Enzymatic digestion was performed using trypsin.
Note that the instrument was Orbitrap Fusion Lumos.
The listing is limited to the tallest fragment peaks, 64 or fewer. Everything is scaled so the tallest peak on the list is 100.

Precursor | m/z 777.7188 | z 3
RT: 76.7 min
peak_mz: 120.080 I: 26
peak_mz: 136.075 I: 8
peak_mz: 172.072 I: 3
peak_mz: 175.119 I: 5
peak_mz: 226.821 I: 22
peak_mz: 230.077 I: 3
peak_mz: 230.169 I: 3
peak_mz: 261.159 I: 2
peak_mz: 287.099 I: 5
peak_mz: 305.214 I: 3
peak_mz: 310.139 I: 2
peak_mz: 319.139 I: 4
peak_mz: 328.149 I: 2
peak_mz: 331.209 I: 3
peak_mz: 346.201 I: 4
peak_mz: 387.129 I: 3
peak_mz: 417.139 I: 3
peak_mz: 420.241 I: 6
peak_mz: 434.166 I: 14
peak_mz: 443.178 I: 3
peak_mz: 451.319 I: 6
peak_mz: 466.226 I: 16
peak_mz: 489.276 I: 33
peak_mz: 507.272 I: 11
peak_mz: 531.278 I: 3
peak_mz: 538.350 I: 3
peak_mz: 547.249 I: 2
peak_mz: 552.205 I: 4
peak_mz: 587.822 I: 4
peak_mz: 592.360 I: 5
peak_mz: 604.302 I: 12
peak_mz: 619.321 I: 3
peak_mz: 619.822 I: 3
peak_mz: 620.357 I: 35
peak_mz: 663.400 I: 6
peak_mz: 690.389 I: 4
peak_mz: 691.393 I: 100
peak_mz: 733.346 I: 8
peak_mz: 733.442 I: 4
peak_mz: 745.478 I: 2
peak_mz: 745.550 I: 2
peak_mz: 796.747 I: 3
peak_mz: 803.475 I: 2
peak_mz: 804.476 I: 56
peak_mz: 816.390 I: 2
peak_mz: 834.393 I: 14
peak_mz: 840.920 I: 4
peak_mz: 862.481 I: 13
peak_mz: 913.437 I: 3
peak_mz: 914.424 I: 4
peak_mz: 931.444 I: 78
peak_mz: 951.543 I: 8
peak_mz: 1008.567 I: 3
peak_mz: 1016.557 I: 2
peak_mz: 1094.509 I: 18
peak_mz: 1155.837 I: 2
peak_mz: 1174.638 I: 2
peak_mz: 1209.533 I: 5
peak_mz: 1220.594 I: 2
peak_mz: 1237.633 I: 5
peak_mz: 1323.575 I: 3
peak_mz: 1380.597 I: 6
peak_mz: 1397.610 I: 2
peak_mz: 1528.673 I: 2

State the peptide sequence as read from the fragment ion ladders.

The neutral mass of the precursor (m/z 777.7188, 3+) is 2330.135 Da.

Here is the y series, read from the C-terminus and starting from water plus a proton (19.018):
y1 175.119: +156.101 = R
y 331.209: +156.090 = a mass that would fit R, or G + V
y 489.276: +158.067 = a mass that would fit A + S, or G + T
y 604.302: +115.026 = D
y 733.346: +129.044 = E
y 834.393: +101.047 = T
y 931.444: +97.051 = P
y 1094.509: +163.065 = Y
y 1209.533: +115.024 = D
y 1323.575: +114.042 = N
y 1380.597: +57.022 = G
Step from the final y ion to the whole peptide (MH+): 950.54 = a stretch that the mass alone does not identify

Here is the b series, read from the N-terminus and starting from a proton (1.007):
b1 420.241: +419.234 = D with the terminal +304.21
b2 507.272: +87.031 = S
b3 620.357: +113.085 = L/I
b4 691.393: +71.036 = A
b5 804.476: +113.083 = L/I
b6 951.543: +147.067 = F
b7 1008.567: +57.024 = G
b9 1237.633: +229.066 = a mass that would fit D + N

What the steps support is (tmtpro)-DSLALFGNDYPTED{158.067}{156.090}R; they leave the rest open. L stands for leucine or isoleucine, which have the same mass.

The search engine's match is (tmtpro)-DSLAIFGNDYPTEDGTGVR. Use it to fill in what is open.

GT weighs 158.069, for the gap of 158.067.
GV weighs 156.090, for the gap of 156.090.
Total: 2330.135 Da calculated, 2330.135 Da from the precursor.

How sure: almost certain, 99%
Matched peaks: 120.080 imm F; 136.075 imm Y; 172.072 internal GN; 175.119 y1+; 230.077 internal ND; 261.159 internal IF; 287.099 internal GND; 305.214 whole tag; 310.139 internal PTE-H2O; 319.139 internal FGN; 328.149 internal PTE; 331.209 y3+; 420.241 b1+; 434.166 internal FGND; 443.178 internal PTED; 466.226 y9++; 489.276 y5+; 507.272 b2+; 592.360 a3+; 604.302 y6+; 620.357 b3+; 663.400 a4+; 691.393 b4+; 733.346 y7+; 804.476 b5+; 834.393 y8+; 913.437 y9-H2O+; 914.424 y9-NH3+; 931.444 y9+; 951.543 b6+; 1008.567 b7+; 1094.509 y10+; 1209.533 y11+; 1237.633 b9+; 1323.575 y12+; 1380.597 y13+